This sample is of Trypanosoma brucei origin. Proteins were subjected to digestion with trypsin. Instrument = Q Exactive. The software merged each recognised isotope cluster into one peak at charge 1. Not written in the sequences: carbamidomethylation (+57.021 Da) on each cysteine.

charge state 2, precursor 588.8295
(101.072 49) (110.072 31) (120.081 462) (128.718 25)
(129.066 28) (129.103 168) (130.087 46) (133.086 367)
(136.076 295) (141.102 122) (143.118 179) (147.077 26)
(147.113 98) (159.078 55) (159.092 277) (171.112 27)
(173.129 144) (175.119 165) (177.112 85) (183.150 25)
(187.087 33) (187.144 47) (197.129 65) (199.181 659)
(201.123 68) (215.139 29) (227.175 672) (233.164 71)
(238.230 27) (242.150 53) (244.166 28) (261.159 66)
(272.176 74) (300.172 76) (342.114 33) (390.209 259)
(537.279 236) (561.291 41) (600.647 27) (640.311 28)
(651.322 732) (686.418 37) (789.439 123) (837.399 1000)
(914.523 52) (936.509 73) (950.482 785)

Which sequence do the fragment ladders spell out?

Precursor (2+) at m/z 588.8295: neutral mass 1175.644 Da.

The y series goes from the C-terminus, and its starting value is water plus a proton (19.018):
y1 175.119: +156.101 = R
y? 390.209: +215.090 = a mass that would fit N + T, or Q + S
y? 537.279: +147.070 = F
y? 651.322: +114.043 = N
y? 837.399: +186.077 = W
y? 950.482: +113.083 = L/I
From: last y ion; to: whole peptide (MH+); difference: 226.17 = possibly L/I + L/I

Partial sequence: [gap 226.17]LWNF[gap 215.090]R. I and L are not distinguished.

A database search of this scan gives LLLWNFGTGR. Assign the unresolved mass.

226.17 Da is LL, whose residues add up to 226.168.
215.090 Da is GTG, whose residues add up to 215.091.
Total: 1175.645 Da calculated, 1175.644 Da from the precursor.

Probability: 99%
Annotation: y7 (837.399) | y8 (950.482) | y6 (651.322) | b2 (227.175) | a2 (199.181) | immonium F (120.081) | immonium W (159.092) | y4 (390.209) | y5 (537.279) | y1 (175.119) | internal LW (300.172) | internal LW-28 (272.176) | internal GT (159.078)